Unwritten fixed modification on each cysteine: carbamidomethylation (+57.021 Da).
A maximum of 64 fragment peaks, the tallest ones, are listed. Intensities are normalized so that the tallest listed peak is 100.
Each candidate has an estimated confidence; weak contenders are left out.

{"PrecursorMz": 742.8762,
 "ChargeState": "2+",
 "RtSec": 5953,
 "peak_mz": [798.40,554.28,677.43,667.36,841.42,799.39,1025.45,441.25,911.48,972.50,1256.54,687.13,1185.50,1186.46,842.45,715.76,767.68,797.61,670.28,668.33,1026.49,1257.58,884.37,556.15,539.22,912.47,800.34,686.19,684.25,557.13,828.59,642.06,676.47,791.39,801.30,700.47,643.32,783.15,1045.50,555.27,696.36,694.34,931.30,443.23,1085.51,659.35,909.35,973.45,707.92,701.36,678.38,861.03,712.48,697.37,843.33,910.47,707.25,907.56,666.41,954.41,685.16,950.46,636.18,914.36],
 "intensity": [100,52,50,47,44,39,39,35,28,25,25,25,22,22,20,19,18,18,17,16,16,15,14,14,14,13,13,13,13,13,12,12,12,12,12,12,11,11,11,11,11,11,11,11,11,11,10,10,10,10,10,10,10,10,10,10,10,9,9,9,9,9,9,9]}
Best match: MPACNIMLLGAQR(+10.01) (secure, 99%)
PTMs: a heavy SILAC label on R13
Bonds covered: 9 of 12
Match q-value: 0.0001
Protein match: U4/U6 small nuclear ribonucleoprotein Prp31 (PRPF31, Q8WWY3)
Residues: 244-256
Protein's organism: Homo sapiens
Measured neutral mass: 1483.738 Da
Residues whose order the peaks leave open: G10-R13
Assignments: y4 at 441.25, y5 at 554.28, y6 at 667.36, y7 at 798.40, y8 at 911.48, y9 at 1025.45, y10 at 1185.50, y11 at 1256.54, y12^2 at 677.43, b6 at 687.13, b8 at 931.30, b5-H2O at 556.15, b6-NH3 at 670.28, b8-NH3 at 914.36, y5 13C at 555.27, y6 13C at 668.33, y7 13C at 799.39, y8 13C at 912.47, y11 13C at 1257.58

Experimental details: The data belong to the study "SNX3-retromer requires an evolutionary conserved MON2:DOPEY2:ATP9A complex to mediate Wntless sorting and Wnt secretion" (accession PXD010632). Source organism: Homo sapiens. The study identifies interaction partners of the retromer-associated sorting nexin SNX3 in human cells to understand how SNX3-retromer sorts the Wnt chaperone Wntless. GFP, GFP-SNX3 and GFP-SNX12 expressing RPE-1 cells were SILAC-labelled, immunoisolated with GFP traps, pooled and analysed together in one multiplexed LC-MS/MS dataset. Recorded for this sample: strain: RPE-1; material: cell lysate; extract: GFP nanotrap immunoprecipitation; silac channels: GFP (light), GFP-SNX3 (medium), GFP-SNX12 (heavy). Protease used: trypsin. Setup: LTQ Orbitrap Velos, CID. MS2 resolution: low (0.5 m/z tolerance).